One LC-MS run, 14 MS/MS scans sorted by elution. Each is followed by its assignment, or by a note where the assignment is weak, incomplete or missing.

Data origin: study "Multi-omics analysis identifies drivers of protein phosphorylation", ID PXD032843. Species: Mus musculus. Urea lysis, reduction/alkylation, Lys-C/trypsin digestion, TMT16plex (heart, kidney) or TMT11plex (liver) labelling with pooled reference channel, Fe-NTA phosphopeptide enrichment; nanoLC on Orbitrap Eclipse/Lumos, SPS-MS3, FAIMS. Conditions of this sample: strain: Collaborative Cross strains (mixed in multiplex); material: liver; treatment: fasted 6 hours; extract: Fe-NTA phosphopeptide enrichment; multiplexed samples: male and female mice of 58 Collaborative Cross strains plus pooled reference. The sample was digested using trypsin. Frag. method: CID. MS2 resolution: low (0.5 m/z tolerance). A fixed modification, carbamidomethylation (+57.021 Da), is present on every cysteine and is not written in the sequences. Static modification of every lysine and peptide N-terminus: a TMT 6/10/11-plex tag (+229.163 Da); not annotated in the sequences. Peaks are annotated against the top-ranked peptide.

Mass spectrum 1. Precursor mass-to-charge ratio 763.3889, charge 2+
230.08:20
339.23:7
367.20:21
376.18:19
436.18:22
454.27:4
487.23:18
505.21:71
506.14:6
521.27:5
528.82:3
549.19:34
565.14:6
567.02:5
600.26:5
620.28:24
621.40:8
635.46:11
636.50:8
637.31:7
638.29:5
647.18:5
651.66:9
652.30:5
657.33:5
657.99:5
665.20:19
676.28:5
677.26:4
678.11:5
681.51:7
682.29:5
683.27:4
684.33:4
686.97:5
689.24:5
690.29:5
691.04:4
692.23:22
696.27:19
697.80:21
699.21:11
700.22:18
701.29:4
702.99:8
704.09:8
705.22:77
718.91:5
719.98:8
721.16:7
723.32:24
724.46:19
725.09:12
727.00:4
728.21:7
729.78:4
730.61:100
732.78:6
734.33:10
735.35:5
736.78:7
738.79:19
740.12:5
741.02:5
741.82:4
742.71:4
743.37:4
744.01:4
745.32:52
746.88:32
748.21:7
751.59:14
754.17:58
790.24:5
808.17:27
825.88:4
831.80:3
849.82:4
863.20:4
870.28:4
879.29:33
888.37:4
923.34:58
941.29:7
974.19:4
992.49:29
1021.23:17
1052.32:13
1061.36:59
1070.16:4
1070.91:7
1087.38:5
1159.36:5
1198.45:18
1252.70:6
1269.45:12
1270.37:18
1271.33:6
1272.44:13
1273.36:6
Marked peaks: 376.18 is y1 +K; 505.21 is y2 +E; 620.28 is y3 +D; 1159.36 is y8; 367.20 is b1 +H; 454.27 is b2 +S; 1021.23 is b7; 487.23 is y2-H2O; 790.24 is y5-H3PO4; 870.28 is y5-H2O; 941.29 is y6-H2O; 1061.36 is y8-H3PO4; 436.18 is b2-H2O; 549.19 is b3-H2O; 923.34 is b7-H3PO4; 1052.32 is b8-H3PO4; 339.23 is a1; 754.17 is parent-H2O++; 506.14 is y2 isotope; 621.40 is y3 isotope
Best hit: HSLAS(ph)TDEK (45%); else HS(ph)LASTDEK (40%); else HSLAST(ph)DEK (15%)
Protein match: Prolow-density lipoprotein receptor-related protein 1 (Lrp1, Q91ZX7); Species: Mus musculus; Measured neutral mass: 1524.763 Da

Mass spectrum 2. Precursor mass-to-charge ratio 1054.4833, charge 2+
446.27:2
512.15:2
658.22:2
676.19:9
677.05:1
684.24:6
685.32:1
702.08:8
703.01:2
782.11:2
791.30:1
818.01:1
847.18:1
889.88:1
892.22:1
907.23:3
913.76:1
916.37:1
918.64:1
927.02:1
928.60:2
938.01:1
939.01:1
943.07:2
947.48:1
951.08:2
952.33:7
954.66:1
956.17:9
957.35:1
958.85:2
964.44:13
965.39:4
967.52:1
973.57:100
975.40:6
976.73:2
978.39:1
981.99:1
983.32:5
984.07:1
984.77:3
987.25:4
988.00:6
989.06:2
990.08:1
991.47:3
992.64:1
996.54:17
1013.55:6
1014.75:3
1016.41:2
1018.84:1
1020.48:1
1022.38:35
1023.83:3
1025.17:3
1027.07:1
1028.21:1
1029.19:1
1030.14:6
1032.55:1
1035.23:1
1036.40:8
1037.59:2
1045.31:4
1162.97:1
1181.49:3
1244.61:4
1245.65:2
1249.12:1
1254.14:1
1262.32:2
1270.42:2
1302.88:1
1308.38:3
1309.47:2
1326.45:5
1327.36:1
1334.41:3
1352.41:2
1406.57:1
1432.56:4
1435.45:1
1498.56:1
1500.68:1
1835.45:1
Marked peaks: 446.27 is y4; 676.19 is y6 +TE; 1025.17 is y9 +SM(ox)D; 1326.45 is y12 +TSI; 782.11 is b5; 1432.56 is b11; 658.22 is y6-H2O; 1308.38 is y12-H2O; 512.15 is b3-H3PO4; 684.24 is b5-H3PO4; 952.33 is b7-H2O; 1334.41 is b11-H3PO4; 1435.45 is b12-H3PO4; 1045.31 is parent-H2O++; 677.05 is y6 isotope; 685.32 is b5-H3PO4 isotope; 1327.36 is y12 isotope
Best hit: RGS(ph)GDTSISM(ox)DTEASIR (50%); else RGSGDTS(ph)ISM(ox)DTEASIR (25%); else RGSGDT(ph)SISM(ox)DTEASIR (10%)
Protein match: Leucine-rich repeat flightless-interacting protein 1 (Lrrfip1, Q3UZ39); Species: Mus musculus; Measured neutral mass: 2106.952 Da

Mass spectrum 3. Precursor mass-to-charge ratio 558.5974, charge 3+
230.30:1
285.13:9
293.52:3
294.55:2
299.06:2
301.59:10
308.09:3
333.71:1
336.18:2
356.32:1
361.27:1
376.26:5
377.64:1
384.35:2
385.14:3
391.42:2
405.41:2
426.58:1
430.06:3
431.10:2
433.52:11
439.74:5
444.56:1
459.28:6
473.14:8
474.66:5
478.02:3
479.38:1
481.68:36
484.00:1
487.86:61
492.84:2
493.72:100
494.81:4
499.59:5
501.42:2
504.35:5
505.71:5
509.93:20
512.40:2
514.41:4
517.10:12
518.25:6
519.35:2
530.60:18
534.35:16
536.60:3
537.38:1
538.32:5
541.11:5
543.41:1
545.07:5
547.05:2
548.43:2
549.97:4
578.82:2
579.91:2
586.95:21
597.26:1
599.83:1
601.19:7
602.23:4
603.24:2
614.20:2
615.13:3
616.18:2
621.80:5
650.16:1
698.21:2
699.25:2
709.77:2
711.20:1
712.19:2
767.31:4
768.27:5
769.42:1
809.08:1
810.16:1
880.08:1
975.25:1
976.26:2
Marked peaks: 376.26 is y1 +K; 504.35 is y2 +Q; 301.59 is y3++ +P; 768.27 is y4 +S(ph); 433.52 is y5++ +P; 481.68 is y6++ +P; 530.60 is y7++ +P; 615.13 is b3 +MS(ph)S; 384.35 is y5-H3PO4++; 430.06 is b2-H3PO4; 517.10 is b3-H3PO4; 614.20 is b4-H3PO4; 473.14 is y6-NH3++ or y6-H2O++; 616.18 is b3 isotope; 769.42 is y4 isotope
Best hit: MS(ph)SPPPS(ph)PQK (70%); else MSS(ph)PPPS(ph)PQK (25%)
Protein match: Fibronectin type-III domain-containing protein 3A (Fndc3a, Q8BX90); Species: Mus musculus; Measured neutral mass: 1672.770 Da

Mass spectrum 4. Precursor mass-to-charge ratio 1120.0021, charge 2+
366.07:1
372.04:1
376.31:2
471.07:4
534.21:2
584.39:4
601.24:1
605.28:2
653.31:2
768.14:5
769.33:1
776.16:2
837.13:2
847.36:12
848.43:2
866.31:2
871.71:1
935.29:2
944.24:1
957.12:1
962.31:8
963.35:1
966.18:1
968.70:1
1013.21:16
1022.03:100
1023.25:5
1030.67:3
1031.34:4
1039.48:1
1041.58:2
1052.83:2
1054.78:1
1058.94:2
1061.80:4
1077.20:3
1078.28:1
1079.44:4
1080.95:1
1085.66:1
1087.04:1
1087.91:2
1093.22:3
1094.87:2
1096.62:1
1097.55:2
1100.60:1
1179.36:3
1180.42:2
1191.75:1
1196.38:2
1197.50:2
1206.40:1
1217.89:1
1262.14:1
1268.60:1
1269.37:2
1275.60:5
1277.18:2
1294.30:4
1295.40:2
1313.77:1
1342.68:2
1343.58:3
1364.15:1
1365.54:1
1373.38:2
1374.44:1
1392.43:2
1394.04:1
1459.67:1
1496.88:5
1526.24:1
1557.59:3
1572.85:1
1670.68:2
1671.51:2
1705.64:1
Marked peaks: 534.21 is y3 +SAK; 605.28 is y4 +A; 776.16 is y6 +GN; 847.36 is y7 +A; 962.31 is y8 +D; 1077.20 is y9 +D; 1373.38 is y11 +S(ph)E; 471.07 is b3 +AAV; 584.39 is b4 +L; 866.31 is b6 +S(ph)D; 1277.18 is b9 +S(ph)ED; 1275.60 is y11-H3PO4; 1557.59 is y13-H3PO4; 653.31 is b5-H3PO4; 768.14 is b6-H3PO4; 935.29 is b7-H3PO4; 1179.36 is b9-H3PO4; 1294.30 is b10-H3PO4; 769.33 is b6-H3PO4 isotope; 848.43 is y7 isotope; 963.35 is y8 isotope; 1078.28 is y9 isotope; 1180.42 is b9-H3PO4 isotope; 1295.40 is b10-H3PO4 isotope
Best hit: AAVLS(ph)DS(ph)EDDAGNASAK (99%)
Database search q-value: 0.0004; Protein match: Protein IWS1 homolog (Iws1, Q8C1D8); Species: Mus musculus; Measured neutral mass: 2237.990 Da

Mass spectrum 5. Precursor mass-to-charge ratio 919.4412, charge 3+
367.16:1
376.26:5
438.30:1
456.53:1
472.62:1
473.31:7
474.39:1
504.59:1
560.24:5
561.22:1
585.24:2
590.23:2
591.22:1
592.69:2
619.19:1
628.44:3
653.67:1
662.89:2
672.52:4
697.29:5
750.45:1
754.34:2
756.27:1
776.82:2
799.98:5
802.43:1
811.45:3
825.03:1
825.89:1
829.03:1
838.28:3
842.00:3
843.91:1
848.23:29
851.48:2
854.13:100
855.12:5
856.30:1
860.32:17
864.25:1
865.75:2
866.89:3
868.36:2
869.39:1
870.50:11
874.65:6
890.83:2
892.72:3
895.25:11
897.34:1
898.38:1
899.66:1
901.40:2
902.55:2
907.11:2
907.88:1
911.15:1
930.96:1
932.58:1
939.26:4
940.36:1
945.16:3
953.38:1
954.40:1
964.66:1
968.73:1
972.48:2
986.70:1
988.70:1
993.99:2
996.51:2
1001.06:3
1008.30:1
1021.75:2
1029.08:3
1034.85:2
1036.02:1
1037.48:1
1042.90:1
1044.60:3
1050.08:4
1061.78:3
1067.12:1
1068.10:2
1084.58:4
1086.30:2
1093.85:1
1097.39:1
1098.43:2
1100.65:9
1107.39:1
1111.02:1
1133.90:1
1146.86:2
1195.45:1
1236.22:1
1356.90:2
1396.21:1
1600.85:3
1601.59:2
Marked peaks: 376.26 is y1 +K; 473.31 is y2 +P; 560.24 is y3 +S; 697.29 is y4 +H; 592.69 is y9++; 628.44 is y10++ +A; 585.24 is b3 +HAF; 672.52 is b4 +S; 868.36 is b6 +PV; 860.32 is y14-H3PO4++; 993.99 is y17-H3PO4++; 874.65 is b15-H3PO4++; 1050.08 is b18-H3PO4++; 474.39 is y2 isotope; 561.22 is y3 isotope; 869.39 is b6 isotope
Best hit: HAFSPVAS(ph)VES(ph)ASGETLHSPK (70%); else HAFSPVAS(ph)VESAS(ph)GETLHSPK (20%); else HAFS(ph)PVASVES(ph)ASGETLHSPK (5%)
Protein match: Alpha-2-HS-glycoprotein (Ahsg, P29699); Species: Mus musculus; Measured neutral mass: 2755.302 Da

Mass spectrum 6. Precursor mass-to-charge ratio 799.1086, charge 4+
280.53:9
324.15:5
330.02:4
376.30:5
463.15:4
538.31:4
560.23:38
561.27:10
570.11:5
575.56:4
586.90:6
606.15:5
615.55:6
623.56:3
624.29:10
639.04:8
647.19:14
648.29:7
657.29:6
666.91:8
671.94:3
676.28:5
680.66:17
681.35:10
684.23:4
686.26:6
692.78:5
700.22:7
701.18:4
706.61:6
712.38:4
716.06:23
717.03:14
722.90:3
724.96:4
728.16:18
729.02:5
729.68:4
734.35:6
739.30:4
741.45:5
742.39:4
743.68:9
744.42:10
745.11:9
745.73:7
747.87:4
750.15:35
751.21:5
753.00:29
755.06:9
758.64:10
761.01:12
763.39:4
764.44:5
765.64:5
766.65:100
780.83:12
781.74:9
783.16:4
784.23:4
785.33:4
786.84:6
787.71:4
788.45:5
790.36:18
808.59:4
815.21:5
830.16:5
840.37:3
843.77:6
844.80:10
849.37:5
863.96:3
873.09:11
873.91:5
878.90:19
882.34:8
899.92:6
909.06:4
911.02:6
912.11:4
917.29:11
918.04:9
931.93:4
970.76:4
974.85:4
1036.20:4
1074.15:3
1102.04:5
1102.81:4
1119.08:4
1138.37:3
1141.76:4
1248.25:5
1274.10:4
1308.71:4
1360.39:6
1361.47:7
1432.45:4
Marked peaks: 376.30 is y1 +K; 560.23 is y3 +PS; 647.19 is y4 +S; 753.00 is y13++; 917.29 is y16++ +AEE; 624.29 is b8++; 780.83 is b11++ +IAE; 873.09 is y15-H2O++; 676.28 is b4-H3PO4; 561.27 is y3 isotope; 648.29 is y4 isotope
Best hit: FDDS(ph)DTEQIAEEGDDNLANSASPSK (55%); else FDDSDT(ph)EQIAEEGDDNLANSASPSK (35%)
Protein match: 1-phosphatidylinositol 3-phosphate 5-kinase (Pikfyve, Q9Z1T6); Species: Mus musculus; Measured neutral mass: 3192.405 Da

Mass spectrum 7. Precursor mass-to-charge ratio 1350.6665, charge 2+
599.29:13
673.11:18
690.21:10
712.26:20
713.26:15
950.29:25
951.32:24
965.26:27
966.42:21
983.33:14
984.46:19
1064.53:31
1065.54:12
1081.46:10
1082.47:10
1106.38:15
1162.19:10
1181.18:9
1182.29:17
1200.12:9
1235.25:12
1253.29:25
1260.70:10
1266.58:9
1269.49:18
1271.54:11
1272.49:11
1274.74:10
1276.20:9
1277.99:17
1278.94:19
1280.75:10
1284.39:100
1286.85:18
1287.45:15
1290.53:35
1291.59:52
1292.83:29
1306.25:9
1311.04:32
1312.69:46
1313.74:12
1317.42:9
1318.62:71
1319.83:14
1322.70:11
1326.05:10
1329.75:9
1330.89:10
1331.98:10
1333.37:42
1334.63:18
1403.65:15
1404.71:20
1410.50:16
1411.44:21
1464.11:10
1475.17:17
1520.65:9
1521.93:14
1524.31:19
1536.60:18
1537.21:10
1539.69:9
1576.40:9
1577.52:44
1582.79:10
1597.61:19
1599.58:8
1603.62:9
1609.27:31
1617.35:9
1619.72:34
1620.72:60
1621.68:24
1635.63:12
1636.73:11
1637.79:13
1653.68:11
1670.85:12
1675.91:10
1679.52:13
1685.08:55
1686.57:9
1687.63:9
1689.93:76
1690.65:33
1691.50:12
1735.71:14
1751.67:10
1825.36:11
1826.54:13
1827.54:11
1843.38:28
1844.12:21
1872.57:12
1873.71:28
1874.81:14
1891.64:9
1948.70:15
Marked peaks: 690.21 is y4; 950.29 is y6 +PY; 1064.53 is y7 +N; 1290.53 is y9 +PE; 1403.65 is y10 +L; 1619.72 is y12 +SE; 599.29 is b5; 712.26 is b6 +L; 1081.46 is b9 +S(ph)SD; 1410.50 is b12 +SEL; 983.33 is b9-H3PO4; 1312.69 is b12-H3PO4; 1065.54 is y7 isotope; 1313.74 is b12-H3PO4 isotope
Best hit: GSPGALS(ph)SDSELPENPYSQVK (55%); else GSPGALSS(ph)DSELPENPYSQVK (30%)
Protein match: Cingulin (Cgn, P59242); Species: Mus musculus; Measured neutral mass: 2699.318 Da

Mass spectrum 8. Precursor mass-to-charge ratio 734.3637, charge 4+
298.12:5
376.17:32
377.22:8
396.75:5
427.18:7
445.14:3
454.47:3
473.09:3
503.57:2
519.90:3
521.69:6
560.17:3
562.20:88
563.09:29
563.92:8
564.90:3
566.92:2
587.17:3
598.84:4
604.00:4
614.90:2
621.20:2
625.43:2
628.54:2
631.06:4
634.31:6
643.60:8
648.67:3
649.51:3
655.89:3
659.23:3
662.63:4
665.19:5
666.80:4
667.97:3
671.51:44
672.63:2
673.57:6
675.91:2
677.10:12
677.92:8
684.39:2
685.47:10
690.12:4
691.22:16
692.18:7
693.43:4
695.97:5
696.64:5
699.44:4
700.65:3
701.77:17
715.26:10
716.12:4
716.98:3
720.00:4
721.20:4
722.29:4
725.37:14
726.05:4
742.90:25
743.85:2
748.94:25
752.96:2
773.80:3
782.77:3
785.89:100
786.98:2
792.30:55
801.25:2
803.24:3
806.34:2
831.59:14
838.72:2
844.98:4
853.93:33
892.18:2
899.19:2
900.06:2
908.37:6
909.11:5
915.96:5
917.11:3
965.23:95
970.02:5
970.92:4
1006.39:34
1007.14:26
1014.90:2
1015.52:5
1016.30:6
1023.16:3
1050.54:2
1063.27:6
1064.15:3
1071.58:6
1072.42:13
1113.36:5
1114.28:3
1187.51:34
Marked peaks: 376.17 is y1 +K; 562.20 is y2 +W; 691.22 is y3 +E; 792.30 is y4 +T; 1006.39 is y6 +TI; 701.77 is y10++; 445.14 is b2 +QS; 831.59 is b13++; 965.23 is b16++ +PGI; 1072.42 is b18++ +TI; 1187.51 is b20++ +TE; 801.25 is b6-H3PO4; 915.96 is b16-H3PO4++; 377.22 is y1 isotope; 563.09 is y2 isotope; 692.18 is y3 isotope
Best hit: QSS(ph)TADAPEAQHEPGITITEWK (45%); else QS(ph)STADAPEAQHEPGITITEWK (25%); else QSST(ph)ADAPEAQHEPGITITEWK (25%)
Protein match: Phosphorylase b kinase regulatory subunit beta (Phkb, Q7TSH2); Species: Mus musculus; Measured neutral mass: 2933.426 Da

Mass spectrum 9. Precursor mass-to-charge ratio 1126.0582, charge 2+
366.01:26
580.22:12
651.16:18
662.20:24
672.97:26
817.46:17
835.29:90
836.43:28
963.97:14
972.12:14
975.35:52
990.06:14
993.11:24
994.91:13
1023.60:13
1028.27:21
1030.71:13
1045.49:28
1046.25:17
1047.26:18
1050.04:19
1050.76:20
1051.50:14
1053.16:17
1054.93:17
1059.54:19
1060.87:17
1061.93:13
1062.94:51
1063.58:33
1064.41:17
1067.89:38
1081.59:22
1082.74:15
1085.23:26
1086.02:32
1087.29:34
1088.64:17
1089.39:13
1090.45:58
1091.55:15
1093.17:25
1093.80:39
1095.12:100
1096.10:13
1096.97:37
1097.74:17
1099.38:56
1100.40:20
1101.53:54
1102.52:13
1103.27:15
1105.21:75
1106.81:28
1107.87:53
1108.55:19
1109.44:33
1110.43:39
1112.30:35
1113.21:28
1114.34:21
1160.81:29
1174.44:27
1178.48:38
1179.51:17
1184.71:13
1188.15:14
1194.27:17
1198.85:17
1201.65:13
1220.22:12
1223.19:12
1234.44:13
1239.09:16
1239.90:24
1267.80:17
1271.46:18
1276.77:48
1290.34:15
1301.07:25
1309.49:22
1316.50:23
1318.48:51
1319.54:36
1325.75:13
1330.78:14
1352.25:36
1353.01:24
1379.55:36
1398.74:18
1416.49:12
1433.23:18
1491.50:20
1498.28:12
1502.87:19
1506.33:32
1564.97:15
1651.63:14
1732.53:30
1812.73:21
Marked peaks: 580.22 is y3 +FGK; 651.16 is y4 +A; 835.29 is y6 +AL; 1063.58 is y8 +ID; 1178.48 is y9 +D; 662.20 is b3 +RFE; 1188.15 is b7; 1416.49 is b9 +ID; 817.46 is y6-H2O; 1491.50 is y12-H3PO4; 975.35 is b6-H3PO4; 1090.45 is b7-H3PO4; 1318.48 is b9-H3PO4; 1045.49 is y8-H2O or a6; 836.43 is y6 isotope; 1064.41 is y8 isotope; 1091.55 is b7-H3PO4 isotope; 1179.51 is y9 isotope; 1319.54 is b9-H3PO4 isotope
Best hit: RFES(ph)EDDIDALAFGK (99%)
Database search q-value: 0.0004; Protein match: Stabilin-2 (Stab2, Q8R4U0); Species: Mus musculus; Measured neutral mass: 2250.102 Da

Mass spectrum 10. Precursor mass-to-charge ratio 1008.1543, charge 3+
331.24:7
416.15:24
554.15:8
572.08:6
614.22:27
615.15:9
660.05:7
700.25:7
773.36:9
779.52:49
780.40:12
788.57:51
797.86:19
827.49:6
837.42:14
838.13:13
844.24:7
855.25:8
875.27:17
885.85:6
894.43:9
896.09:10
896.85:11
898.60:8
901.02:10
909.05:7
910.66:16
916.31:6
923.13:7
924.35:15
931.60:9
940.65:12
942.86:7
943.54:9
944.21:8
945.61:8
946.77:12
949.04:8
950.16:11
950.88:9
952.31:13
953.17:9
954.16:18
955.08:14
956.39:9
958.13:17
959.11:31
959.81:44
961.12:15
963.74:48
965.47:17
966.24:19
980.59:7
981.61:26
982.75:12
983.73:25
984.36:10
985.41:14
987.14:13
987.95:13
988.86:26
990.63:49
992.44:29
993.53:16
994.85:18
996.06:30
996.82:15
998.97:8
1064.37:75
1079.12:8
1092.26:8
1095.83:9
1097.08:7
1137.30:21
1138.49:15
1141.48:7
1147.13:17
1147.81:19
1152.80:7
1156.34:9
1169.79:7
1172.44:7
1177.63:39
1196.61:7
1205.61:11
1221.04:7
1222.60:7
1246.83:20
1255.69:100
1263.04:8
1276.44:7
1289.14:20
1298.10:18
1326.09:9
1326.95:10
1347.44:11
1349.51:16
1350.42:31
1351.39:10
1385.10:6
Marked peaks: 416.15 is y4; 896.09 is y8; 837.42 is y12++; 943.54 is y14++ +PD; 1298.10 is y21++; 331.24 is b1 +T; 614.22 is b4 +PAD; 990.63 is b8; 1137.30 is b9 +F; 1349.51 is b11 +PD; 1064.37 is b15++; 572.08 is y6-H3PO4; 660.05 is y10-H3PO4++; 788.57 is y12-H3PO4++; 615.15 is b4 isotope; 1138.49 is b9 isotope
Best hit: TPADTGFAFPDWAYKPESS(ph)PGSR (80%); else TPADTGFAFPDWAYKPES(ph)SPGSR (15%)
Protein match: ETS domain-containing transcription factor ERF (Erf, P70459); Species: Mus musculus; Measured neutral mass: 3021.441 Da

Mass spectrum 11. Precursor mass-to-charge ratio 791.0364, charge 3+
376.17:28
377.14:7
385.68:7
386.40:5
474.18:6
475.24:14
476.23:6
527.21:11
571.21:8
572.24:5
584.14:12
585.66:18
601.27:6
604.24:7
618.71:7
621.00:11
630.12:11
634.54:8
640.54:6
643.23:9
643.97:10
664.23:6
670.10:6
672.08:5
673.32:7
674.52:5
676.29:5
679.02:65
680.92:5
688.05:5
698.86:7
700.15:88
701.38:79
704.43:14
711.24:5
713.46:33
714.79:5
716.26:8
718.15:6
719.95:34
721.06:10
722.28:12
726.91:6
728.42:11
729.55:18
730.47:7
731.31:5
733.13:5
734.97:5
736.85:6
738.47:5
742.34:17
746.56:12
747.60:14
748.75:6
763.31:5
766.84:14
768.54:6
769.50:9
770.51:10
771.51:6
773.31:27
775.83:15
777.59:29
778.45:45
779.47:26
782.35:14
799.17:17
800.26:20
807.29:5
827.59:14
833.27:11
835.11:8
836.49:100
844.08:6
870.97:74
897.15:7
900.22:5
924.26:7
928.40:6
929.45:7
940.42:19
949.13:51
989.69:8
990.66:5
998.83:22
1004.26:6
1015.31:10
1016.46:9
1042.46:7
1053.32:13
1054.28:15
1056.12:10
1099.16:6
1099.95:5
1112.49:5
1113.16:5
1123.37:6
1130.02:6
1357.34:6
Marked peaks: 474.18 is y3 +WLR; 700.15 is y5 +PE; 928.40 is y7 +EV; 601.27 is y10++ +DAS; 766.84 is y13++ +DSE; 643.23 is b9++; 679.02 is b10++ +A; 722.28 is b11++ +S; 836.49 is b13++ +EV; 949.13 is b15++ +PE; 1042.46 is b16++ +W; 782.35 is y6-NH3; 634.54 is b9-H2O++; 630.12 is b10-H3PO4++; 673.32 is b11-H3PO4++; 713.46 is b11-H2O++; 827.59 is b13-H2O++; 940.42 is b15-H2O++; 1015.31 is y17++ or y8
Best hit: LEVTS(ph)DSEDASEVPEWLR (50%); else LEVTSDS(ph)EDASEVPEWLR (25%); else LEVT(ph)SDSEDASEVPEWLR (15%)
Protein match: Kinesin family member 13B (Kif13b, A0A286YCV9); Species: Mus musculus; Measured neutral mass: 2370.087 Da

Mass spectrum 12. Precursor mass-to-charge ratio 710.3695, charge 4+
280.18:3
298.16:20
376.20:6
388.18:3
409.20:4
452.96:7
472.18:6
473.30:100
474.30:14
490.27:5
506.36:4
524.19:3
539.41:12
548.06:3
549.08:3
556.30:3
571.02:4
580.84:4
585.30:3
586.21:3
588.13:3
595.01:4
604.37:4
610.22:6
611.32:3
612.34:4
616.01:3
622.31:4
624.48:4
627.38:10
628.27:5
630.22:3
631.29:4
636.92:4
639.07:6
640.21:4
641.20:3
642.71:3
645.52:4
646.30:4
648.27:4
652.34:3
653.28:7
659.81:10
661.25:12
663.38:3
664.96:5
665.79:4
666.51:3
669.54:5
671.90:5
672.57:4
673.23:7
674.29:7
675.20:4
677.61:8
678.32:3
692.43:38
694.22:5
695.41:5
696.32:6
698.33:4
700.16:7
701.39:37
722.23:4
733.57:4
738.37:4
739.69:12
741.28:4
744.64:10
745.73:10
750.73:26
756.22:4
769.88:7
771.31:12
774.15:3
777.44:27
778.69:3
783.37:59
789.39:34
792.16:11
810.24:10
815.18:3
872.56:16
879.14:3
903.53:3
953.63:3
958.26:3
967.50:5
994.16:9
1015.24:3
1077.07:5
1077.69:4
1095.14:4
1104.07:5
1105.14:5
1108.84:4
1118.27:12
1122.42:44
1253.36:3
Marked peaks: 376.20 is y1 +K; 473.30 is y2 +P; 872.56 is y14++; 388.18 is b2 +SA; 652.34 is b4 +PS(ph); 810.24 is b6 +SA; 994.16 is b8 +PS; 792.16 is b6-H2O; 474.30 is y2 isotope
Best hit: SAPS(ph)SAPSTPLSTDAPEFLSIPK (70%); else S(ph)APSSAPSTPLSTDAPEFLSIPK (10%); else SAPSS(ph)APSTPLSTDAPEFLSIPK (10%)
Protein match: Cytoplasmic phosphatidylinositol transfer protein 1 (Pitpnc1, Q8K4R4); Species: Mus musculus; Measured neutral mass: 2837.449 Da

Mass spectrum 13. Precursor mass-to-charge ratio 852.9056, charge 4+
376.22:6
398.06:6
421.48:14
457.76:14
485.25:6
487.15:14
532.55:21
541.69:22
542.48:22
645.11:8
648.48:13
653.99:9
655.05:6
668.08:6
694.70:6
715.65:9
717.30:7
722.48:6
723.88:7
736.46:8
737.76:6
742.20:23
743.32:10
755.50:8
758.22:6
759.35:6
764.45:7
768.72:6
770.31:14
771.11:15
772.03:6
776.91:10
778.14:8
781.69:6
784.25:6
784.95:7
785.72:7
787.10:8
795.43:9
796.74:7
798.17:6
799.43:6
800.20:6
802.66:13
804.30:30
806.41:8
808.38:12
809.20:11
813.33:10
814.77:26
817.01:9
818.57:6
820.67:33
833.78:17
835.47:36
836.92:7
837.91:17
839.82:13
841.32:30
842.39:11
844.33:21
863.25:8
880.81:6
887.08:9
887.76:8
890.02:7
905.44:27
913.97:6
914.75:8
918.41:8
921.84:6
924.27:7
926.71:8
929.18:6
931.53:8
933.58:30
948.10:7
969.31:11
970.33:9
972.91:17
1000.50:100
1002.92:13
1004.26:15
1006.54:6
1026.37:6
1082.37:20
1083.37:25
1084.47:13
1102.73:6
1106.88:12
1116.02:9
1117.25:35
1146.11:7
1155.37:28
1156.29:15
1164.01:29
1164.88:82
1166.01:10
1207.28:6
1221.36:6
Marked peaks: 487.15 is y5; 668.08 is y6 +T(ph); 1083.37 is y9 +FST(ph); 742.20 is b6; 841.32 is b7 +V; 969.31 is b8 +Q; 1082.37 is b9 +L; 1164.01 is y22++ or b22++; 743.32 is b6 isotope; 842.39 is b7 isotope; 1084.47 is y9 isotope
Best hit: VALGDGVQLPPGDYSTTPGGTLFST(ph)T(ph)PGGTR (25%); else VALGDGVQLPPGDYSTTPGGTLFS(ph)TT(ph)PGGTR (20%); else VALGDGVQLPPGDYSTT(ph)PGGTLFSTT(ph)PGGTR (15%); else VALGDGVQLPPGDYS(ph)TTPGGTLFSTT(ph)PGGTR (5%)
Measured neutral mass: 3407.593 Da

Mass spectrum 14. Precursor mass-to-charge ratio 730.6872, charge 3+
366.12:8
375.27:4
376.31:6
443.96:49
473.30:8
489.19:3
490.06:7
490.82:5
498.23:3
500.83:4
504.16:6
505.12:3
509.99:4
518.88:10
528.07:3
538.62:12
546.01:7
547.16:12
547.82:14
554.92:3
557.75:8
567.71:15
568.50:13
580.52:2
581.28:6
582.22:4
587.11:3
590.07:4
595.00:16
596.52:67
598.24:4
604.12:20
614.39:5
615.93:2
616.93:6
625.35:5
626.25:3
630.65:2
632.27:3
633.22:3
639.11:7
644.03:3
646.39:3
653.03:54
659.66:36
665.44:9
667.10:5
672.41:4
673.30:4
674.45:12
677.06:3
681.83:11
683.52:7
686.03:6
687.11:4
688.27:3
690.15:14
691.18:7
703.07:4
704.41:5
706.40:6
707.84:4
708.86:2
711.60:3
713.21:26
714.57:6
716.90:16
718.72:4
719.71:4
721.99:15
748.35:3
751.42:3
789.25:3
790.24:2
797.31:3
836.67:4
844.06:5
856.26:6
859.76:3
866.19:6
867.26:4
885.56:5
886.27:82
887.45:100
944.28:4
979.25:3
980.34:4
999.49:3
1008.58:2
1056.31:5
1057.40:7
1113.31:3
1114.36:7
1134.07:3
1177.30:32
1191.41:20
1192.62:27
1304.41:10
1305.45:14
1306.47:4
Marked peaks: 504.16 is y4; 690.15 is y5 +W; 789.25 is y6 +V; 886.27 is y7 +P; 443.96 is y7++; 567.71 is b8++; 1191.41 is b9 +G; 596.52 is b9++; 1304.41 is b10 +L; 653.03 is b10++; 598.24 is b4-H3PO4; 866.19 is b6-H3PO4; 518.88 is b8-H3PO4++; 547.16 is b9-H3PO4++; 604.12 is b10-H3PO4++; 505.12 is y4 isotope; 691.18 is y5 isotope; 867.26 is b6-H3PO4 isotope
Best hit: SLS(ph)VTS(ph)LGGLPVWEAER (40%); else S(ph)LSVTS(ph)LGGLPVWEAER (25%); else SLSVT(ph)S(ph)LGGLPVWEAER (20%)
Protein match: Glycogen [starch] synthase, liver (Gys2, Q8VCB3); Species: Mus musculus; Measured neutral mass: 2189.040 Da